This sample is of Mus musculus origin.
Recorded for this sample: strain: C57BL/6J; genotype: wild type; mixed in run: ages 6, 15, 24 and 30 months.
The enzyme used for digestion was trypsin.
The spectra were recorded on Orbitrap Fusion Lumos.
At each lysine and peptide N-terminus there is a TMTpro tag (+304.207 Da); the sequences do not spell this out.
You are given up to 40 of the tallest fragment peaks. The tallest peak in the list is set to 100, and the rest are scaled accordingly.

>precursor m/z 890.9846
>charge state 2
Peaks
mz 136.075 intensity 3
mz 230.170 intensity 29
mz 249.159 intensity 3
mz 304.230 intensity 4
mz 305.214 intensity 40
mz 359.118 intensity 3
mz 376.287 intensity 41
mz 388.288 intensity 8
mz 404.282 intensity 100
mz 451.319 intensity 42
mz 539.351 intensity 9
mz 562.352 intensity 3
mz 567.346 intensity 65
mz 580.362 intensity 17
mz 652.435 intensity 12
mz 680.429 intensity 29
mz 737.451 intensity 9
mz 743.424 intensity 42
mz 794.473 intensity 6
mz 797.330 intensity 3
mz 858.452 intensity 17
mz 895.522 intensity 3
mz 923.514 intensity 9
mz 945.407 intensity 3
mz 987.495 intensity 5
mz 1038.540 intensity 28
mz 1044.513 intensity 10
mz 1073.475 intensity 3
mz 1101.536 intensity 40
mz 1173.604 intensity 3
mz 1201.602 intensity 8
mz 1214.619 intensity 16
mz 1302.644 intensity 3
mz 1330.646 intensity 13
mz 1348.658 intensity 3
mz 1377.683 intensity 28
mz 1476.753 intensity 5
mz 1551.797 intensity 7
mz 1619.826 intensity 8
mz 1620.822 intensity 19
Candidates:
- VYIGGEDYEK - 0.99
Molecular formula: C69[13C]14H127N13[15N]4O25; Calculated mass: 1779.9540 Da; Explained intensity: 86%; Cleavages seen: 9 of 9; Protein's organism: Mus musculus
Peak assignments: imm(Y) = 136.075 | tag ion = 305.214 | int GGED = 359.118 | a1 = 376.287 | b1 = 404.282 | y1 = 451.319 | a2 = 539.351 | y2-H2O = 562.352 | b2 = 567.346 | y2 = 580.362 | a3 = 652.435 | b3 = 680.429 | b4 = 737.451 | y3 = 743.424 | b5 = 794.473 | y4 = 858.452 | a6 = 895.522 | b6 = 923.514 | y5 = 987.495 | b7 = 1038.540 | y6 = 1044.513 | y7 = 1101.536 | a8 = 1173.604 | b8 = 1201.602 | y8 = 1214.619 | a9 = 1302.644 | b9 = 1330.646 | y9 = 1377.683